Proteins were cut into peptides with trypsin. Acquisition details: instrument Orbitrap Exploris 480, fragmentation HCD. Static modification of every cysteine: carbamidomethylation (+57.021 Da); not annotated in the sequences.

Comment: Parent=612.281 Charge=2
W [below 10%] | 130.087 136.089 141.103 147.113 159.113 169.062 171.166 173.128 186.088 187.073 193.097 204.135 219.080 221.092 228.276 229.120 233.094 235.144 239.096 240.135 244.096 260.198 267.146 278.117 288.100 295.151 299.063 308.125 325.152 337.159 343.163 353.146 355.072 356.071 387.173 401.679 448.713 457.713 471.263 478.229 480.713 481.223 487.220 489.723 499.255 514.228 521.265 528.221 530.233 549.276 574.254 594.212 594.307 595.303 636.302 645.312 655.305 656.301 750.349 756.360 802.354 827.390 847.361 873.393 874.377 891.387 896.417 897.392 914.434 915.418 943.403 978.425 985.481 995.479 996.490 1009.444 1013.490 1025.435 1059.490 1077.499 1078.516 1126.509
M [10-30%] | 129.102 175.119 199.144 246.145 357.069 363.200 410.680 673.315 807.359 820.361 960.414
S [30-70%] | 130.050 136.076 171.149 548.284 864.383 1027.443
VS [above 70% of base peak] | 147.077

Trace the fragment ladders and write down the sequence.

Converting the precursor at m/z 612.281 (2+) to neutral mass gives 1222.547 Da.

With a proton (1.007) as the starting point, the b ladder from the N-terminus reads:
b 487.220: +486.213 = a gap, left open
b 574.254: +87.034 = S
b 673.315: +99.061 = V
b 820.361: +147.046 = M(+15.99)
b 891.387: +71.026 = A
b 978.425: +87.038 = S
b 1077.499: +99.074 = V
Gap between the last b ion and the whole peptide (MH+, less water): 128.05 = Q

Result: (486.213 Da)SVM[+15.9949]ASVQ, incomplete where a mass is shown.

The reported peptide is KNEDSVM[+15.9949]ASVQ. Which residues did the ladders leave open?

486.213 Da is KNED, whose residues add up to 486.207.
Whole peptide: calculated 1222.550 Da, measured 1222.547.

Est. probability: 99%
Matched peaks: y1 (147.077), y1-NH3 (130.050), b6 (673.315), b7++ (410.680), y2 (246.145), b9-H2O (960.414), b7 (820.361), b9 (978.425), b8 (891.387), b6-H2O (655.305), b4 (487.220), b5 (574.254), b10-H2O++ (530.233), b9-H2O++ (480.713), b10 (1077.499), b7-H2O (802.354), b6-NH3 (656.301), y2-NH3 (229.120), b10-CH4SO (1013.490), b7-H2O++ (401.679), b10-H2O (1059.490), b6++ (337.159), b7-CH4SO (756.360), b8-H2O (873.393), b8-CH4SO (827.390), b8-NH3 (874.377), b9++ (489.723)